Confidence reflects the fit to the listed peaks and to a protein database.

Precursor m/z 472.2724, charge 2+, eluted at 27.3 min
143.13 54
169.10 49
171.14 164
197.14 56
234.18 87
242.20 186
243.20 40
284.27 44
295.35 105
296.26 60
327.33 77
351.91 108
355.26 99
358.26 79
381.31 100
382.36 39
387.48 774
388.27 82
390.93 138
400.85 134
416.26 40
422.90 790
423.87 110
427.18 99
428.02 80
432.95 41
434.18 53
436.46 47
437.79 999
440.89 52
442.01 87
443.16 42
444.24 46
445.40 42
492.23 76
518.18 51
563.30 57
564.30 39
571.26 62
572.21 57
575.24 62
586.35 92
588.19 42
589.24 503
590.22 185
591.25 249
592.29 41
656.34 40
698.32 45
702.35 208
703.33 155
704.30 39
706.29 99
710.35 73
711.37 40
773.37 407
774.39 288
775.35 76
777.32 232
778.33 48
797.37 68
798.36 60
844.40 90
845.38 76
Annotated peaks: 143.13 (a2), 171.14 (b2), 234.18 (y2), 242.20 (b3), 295.35 (y5^2), 351.91 (y6^2), 355.26 (b4), 381.31 (y3), 387.48 (y7^2), 422.90 (y8^2), 434.18 (y4-18), 492.23 (b5), 563.30 (b6), 571.26 (y5-18), 589.24 (y5), 590.22 (y5 iso1), 702.35 (y6), 710.35 (b7), 711.37 (b7 iso1), 773.37 (y7), 797.37 (b8), 844.40 (y8)
Sequences that fit:
1. VAALHAFSK: 0.99
Mods: none | Calculated monoisotopic mass: 942.5287 Da | Matched intensity: 50% | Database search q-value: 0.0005 | Residues whose order the peaks leave open: none

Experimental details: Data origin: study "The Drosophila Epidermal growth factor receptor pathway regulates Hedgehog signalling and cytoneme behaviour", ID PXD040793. The sample comes from Drosophila melanogaster. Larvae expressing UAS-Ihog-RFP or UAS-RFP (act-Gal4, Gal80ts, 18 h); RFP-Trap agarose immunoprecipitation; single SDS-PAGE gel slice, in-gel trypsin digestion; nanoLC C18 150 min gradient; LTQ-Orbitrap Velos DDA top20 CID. Recorded for this sample: material: whole larvae; genotype: act-Gal4, Gal80ts > UAS-Ihog-RFP; treatment: RFP-Trap pull-down of Ihog-RFP; time: 18 h transgene expression; extract: RFP-Trap immunoprecipitate. Peptides were generated by digestion with trypsin. Mass spectrometer LTQ Orbitrap Velos, fragmentation CID. Fragment masses are of low resolution, good to about 0.5 m/z.